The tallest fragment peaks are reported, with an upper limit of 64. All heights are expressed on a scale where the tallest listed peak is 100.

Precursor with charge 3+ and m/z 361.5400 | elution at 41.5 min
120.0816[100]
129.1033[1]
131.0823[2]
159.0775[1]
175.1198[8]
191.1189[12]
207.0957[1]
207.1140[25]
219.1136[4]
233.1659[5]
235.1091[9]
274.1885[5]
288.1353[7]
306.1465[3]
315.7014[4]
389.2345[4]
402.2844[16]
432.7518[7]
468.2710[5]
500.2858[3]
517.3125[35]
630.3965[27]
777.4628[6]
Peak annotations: y1 +R = 175.1198, y2 +V = 274.1885, y3 +K = 402.2844, y4 +D = 517.3125, y5 +I = 630.3965, y5(2+) = 315.7014, y6 +F = 777.4628, y6(2+) = 389.2345, y7(2+) +S = 432.7518, y8(2+) +A = 468.2710, b2 +FA = 219.1136, b3 +S = 306.1465, y4-17 = 500.2858, b3-18 = 288.1353, a2 = 191.1189, int(AS-28) = 131.0823, int(AS) = 159.0775, int(SF-28) = 207.1140, int(SF) = 235.1091, imm F = 120.0816
Suggested sequence: FASFIDKVR, probability 90%
Formula: C51H79N13O13 | Calculated monoisotopic mass: 1081.5920 Da | Bond coverage: 8 of 8

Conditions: organism=Homo sapiens. The protease here was trypsin. The spectra were recorded with HCD fragmentation.